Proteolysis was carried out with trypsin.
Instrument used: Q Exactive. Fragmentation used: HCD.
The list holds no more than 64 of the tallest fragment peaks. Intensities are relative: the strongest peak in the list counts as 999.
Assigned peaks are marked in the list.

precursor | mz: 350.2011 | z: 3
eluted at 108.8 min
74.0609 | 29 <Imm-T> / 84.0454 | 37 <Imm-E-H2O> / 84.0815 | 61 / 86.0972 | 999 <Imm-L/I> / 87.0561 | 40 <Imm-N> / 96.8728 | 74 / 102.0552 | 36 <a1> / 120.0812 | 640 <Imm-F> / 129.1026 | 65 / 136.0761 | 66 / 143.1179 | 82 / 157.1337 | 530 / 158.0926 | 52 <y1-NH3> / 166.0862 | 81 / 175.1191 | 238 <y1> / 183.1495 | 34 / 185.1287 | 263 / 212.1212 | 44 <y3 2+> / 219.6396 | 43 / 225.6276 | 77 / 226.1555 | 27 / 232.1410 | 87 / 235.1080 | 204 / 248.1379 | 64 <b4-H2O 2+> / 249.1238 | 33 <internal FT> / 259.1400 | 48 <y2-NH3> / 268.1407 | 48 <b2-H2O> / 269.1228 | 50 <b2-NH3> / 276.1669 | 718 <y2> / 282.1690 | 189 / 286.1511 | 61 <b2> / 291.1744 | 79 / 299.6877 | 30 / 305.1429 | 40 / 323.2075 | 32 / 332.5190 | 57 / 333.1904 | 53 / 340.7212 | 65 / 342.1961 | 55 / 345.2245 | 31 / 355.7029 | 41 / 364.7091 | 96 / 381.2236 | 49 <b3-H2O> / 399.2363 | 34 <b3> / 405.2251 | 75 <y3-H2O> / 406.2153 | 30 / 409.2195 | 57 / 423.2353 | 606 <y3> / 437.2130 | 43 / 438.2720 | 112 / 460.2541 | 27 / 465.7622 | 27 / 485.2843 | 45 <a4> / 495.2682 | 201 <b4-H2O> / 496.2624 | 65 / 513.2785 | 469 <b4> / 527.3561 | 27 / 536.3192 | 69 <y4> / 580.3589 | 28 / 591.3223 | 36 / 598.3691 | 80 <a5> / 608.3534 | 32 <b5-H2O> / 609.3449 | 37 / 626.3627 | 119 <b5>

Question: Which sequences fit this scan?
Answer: ERLNLFTR 99%

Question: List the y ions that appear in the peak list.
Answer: y1, y2, y3 and y4.

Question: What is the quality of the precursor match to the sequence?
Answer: The calculated value is m/z 350.2015, and the resulting error is -1.0 ppm.